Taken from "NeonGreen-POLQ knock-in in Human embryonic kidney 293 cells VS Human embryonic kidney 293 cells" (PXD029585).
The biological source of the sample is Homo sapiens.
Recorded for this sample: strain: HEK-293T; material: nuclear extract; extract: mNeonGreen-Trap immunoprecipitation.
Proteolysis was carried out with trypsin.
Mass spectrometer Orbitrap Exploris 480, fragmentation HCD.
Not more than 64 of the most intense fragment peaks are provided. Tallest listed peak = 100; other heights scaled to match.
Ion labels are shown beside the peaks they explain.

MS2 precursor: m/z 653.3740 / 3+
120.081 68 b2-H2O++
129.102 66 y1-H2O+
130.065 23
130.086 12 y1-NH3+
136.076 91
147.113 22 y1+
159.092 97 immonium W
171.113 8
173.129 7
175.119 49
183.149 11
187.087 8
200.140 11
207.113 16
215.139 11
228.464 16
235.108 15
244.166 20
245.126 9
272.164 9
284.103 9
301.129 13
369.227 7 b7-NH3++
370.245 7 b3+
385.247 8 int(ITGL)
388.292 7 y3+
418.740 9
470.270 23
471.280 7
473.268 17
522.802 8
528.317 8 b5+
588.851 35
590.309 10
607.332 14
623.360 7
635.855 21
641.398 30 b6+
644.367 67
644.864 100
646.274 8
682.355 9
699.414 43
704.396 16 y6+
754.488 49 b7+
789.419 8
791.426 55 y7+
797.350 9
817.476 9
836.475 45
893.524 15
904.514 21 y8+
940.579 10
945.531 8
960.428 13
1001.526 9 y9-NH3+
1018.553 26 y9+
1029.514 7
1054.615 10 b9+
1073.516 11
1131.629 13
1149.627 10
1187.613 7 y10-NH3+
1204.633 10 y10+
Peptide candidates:
1. KQITGLLWNLSSNDKLK	firm, 99%
PTMs: none
Theoretical neutral mass: 1957.0997 Da
Mass error: +0.3 ppm
Intensity explained: 38%
Bonds covered: 10 of 16
Protein match: Isoform 1 of Plakophilin-2 (PKP2, Q99959-2)
Protein's organism: Homo sapiens
Precursor neutral mass: 1957.100 Da
Residues the ladder does not order: K1-I3, T4-G5, S12-D14, K15-L16